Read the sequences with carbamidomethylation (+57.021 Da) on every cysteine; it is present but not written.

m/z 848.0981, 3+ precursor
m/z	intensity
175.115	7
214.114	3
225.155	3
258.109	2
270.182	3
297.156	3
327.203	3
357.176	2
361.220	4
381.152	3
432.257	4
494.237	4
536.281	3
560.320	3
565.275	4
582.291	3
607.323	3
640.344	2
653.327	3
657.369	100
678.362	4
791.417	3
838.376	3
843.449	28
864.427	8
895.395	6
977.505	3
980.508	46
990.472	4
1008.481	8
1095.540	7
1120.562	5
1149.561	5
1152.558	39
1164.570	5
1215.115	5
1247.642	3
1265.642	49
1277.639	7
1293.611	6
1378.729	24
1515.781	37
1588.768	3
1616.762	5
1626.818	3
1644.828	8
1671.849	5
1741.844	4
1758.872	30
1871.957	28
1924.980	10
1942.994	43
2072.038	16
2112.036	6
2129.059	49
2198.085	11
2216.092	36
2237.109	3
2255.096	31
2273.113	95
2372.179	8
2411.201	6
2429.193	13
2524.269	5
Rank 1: LGVGSGEALNEHILGDHWPQASVR
How sure: 99%
Modified residues: none | Share of listed intensity explained: 88% | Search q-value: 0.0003 | From protein: F420-dependent glucose-6-phosphate dehydrogenase (fgd4, A0ABY3YWL5) | Species: Streptomyces rimosus
Peaks accounted for: 258.109: internal GEA, 270.182: b3, 297.156: internal PQA, 327.203: b4, 357.176: internal LNE, 361.220: y3, 381.152: internal NEH, 432.257: y4, 494.237: internal LNEH, 560.320: y5, 582.291: b7-H2O, 640.344: y6-NH3, 653.327: b8-H2O, 657.369: y6, 843.449: y7, 980.508: y8, 1095.540: y9, 1152.558: y10, 1164.570: b12, 1215.115: y23++, 1247.642: y11-H2O, 1265.642: y11, 1378.729: y12, 1515.781: y13, 1626.818: y14-H2O, 1644.828: y14, 1741.844: y15-NH3, 1758.872: y15, 1871.957: y16, 1924.980: y17-H2O, 1942.994: y17, 2072.038: y18, 2112.036: y19-NH3, 2129.059: y19, 2198.085: y20-H2O, 2216.092: y20, 2255.096: y21-H2O, 2273.113: y21, 2372.179: y22, 2411.201: y23-H2O, 2429.193: y23

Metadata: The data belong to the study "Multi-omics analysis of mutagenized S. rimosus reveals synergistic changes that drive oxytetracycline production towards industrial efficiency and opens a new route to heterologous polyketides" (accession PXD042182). The sample is from Streptomyces rimosus subsp. rimosus. Multi-omics comparison of wild-type Streptomyces rimosus with a classical-mutagenesis oxytetracycline hyperproducer, and a derivative in which the oxytetracycline cluster was deleted, grown in mannitol minimal medium. Label-free proteomes were taken during the oxytetracycline production phase (24 h) in biological triplicates. The runs here are MaxQuant peak-list partitions that each contain spectra from all samples. The sample: material: cells. The protease here was trypsin. Spectra from Q Exactive HF. Fragment m/z values are singly charged equivalents where a charge could be assigned, and as recorded otherwise.